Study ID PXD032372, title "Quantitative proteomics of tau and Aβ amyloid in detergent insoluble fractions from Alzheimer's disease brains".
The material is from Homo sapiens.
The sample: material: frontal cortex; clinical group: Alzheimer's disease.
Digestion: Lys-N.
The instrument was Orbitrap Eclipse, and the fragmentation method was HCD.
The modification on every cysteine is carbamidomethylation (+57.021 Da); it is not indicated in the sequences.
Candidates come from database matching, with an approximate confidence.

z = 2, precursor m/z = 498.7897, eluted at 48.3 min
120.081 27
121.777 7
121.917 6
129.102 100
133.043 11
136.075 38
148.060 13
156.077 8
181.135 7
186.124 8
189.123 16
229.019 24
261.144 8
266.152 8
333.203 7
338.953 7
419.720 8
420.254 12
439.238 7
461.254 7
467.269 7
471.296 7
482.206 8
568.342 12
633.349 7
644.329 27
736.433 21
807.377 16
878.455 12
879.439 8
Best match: KGTLPPAALE
Confidence in the match: likely
Also possible: KSLAAPPALE, unlikely
The fragments do not clearly separate these candidates.
Peak identities (first sequence):
y1 148.060
y2 261.144
b2 186.124
b7++ 333.203
b8 736.433